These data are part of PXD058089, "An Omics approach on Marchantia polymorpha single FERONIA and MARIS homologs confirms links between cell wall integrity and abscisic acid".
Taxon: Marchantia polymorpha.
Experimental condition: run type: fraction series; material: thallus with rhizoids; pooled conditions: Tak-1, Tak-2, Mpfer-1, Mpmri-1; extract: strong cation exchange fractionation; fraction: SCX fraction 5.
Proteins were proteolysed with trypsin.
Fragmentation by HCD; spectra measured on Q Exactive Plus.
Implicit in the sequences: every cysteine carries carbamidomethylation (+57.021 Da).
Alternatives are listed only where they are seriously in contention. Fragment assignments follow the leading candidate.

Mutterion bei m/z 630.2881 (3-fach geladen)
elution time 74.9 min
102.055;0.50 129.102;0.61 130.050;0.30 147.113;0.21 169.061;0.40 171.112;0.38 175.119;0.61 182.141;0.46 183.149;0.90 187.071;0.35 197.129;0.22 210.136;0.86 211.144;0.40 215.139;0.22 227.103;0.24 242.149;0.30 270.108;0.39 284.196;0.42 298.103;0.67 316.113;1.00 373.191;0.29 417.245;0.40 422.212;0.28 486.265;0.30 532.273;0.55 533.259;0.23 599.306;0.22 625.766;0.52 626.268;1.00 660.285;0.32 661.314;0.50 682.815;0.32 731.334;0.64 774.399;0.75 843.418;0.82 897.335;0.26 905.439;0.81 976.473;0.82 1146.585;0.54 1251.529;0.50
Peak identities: 316.113 = b3, 843.418 = y7, 298.103 = b3-H2O, 175.119 = y1, 532.273 = y4, 625.766 = y10²⁺, 102.055 = a1, 417.245 = y3, 169.061 = b2-H2O, 187.071 = b2, 486.265 = y8²⁺, 422.212 = y7²⁺
Putative IDs: {"EGEIPIPEKPDVDLER plus an iron(III) ion in place of three protons (+52.911 Da), site not determined": 0.90}